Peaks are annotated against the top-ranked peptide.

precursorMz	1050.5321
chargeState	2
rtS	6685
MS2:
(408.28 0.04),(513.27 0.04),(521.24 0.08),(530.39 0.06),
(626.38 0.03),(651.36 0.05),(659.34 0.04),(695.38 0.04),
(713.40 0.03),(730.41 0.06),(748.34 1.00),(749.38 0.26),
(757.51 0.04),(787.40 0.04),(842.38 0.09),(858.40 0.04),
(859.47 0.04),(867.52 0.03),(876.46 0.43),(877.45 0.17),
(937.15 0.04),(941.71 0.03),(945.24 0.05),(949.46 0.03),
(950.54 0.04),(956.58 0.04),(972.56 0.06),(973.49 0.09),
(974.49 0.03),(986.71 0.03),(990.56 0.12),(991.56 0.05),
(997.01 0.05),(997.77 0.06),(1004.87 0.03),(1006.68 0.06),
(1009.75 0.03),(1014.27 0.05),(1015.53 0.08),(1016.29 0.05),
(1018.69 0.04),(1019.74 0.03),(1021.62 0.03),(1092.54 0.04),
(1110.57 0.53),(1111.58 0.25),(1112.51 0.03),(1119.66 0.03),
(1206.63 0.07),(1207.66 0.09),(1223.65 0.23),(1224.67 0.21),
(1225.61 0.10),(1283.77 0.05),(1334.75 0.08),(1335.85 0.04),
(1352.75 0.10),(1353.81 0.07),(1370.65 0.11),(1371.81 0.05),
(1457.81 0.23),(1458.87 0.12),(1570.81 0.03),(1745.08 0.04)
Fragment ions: 651.36 -> y(6), 748.34 -> y(7), 876.46 -> y(8), 1110.57 -> y(10), 1223.65 -> y(11), 1370.65 -> y(12), 1457.81 -> y(13), 1570.81 -> y(14), 937.15 -> y(16)(2+), 986.71 -> y(17)(2+), 530.39 -> b(4), 877.45 -> b(7), 990.56 -> b(8), 1224.67 -> b(10), 1352.75 -> b(11), 858.40 -> y(8)-H2O, 1021.62 -> y(9)-H2O, 1092.54 -> y(10)-H2O, 513.27 -> b(4)-NH3, 626.38 -> b(5)-NH3, 713.40 -> b(6)-NH3, 972.56 -> b(8)-H2O, 973.49 -> b(8)-NH3, 1207.66 -> b(10)-NH3, 1334.75 -> b(11)-H2O, 749.38 -> y(7) iso1, 974.49 -> b(8)-NH3 iso1, 991.56 -> b(8) iso1, 1111.58 -> y(10) iso1, 1225.61 -> b(10) iso1, 1353.81 -> b(11) iso1, 1371.81 -> y(12) iso1, 1458.87 -> y(13) iso1
Ranking: {"QVQC(+71.04)ISFIAYKPPSFTEA": "90%"}
Calculated mass: 2099.0398 Da
Explained intensity: 77%
Measured neutral mass: 2099.050 Da
Stretches of unproven order: Q3-C4, A9-Y10, P13-A18

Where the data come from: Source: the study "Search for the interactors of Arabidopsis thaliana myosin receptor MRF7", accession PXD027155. Derived from Arabidopsis thaliana. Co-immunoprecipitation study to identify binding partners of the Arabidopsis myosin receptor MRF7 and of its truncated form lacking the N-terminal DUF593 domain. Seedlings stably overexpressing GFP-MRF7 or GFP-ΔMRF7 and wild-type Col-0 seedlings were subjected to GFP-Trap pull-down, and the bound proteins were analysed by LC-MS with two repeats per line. Conditions of this sample: strain: Col-0; material: whole seedlings; genotype: overexpression of GFP-MRF7; treatment: GFP-Trap pull-down; time: 2 weeks; medium: half-strength MS agar; extract: GFP-Trap co-immunoprecipitate, in-gel trypsin digest. Cleaved with trypsin. The spectra come from LTQ Orbitrap Velos, and fragmentation was by CID. Expect fragment mass errors of up to 0.5 m/z.